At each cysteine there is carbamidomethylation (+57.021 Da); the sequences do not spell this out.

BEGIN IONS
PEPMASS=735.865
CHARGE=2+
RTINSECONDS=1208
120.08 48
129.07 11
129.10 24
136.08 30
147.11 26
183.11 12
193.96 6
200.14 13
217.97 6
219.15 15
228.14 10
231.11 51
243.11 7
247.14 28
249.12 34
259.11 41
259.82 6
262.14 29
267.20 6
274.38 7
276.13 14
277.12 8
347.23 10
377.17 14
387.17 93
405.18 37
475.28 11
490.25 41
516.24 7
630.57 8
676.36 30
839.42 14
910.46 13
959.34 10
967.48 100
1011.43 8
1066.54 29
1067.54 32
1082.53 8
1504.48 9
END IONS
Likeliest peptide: EFQVGAYSNQSIK (0.99)
Modifications: none
Calculated mass: 1469.7151 Da
Matched intensity: 68%
Cleavages seen: 9 of 12
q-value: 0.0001
Protein match: Flagellin A (flaA, P0A0S1)
Location: 146-158
Species: Helicobacter pylori
Measured neutral mass: 1469.715 Da
Residues the ladder does not order: E1-F2, S8-N9, S11-I12
Fragment ions:
120.08,F immonium
129.07,GA internal
129.10,y1-18
136.08,Y immonium
147.11,y1
243.11,NQ internal
249.12,a2
259.11,b2-18
276.13,FQ internal
277.12,b2
347.23,y3
387.17,b3-18
405.18,b3
475.28,y4
676.36,y6
839.42,y7
910.46,y8
967.48,y9
1066.54,y10
1067.54,y10 isotope

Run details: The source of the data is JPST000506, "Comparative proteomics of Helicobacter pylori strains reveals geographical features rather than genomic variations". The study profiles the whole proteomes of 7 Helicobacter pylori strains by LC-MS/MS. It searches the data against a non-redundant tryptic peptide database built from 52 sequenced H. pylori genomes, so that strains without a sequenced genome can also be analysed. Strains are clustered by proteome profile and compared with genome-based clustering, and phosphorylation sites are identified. Sample conditions: organism: Helicobacter pylori. Peptides were produced with trypsin as the protease.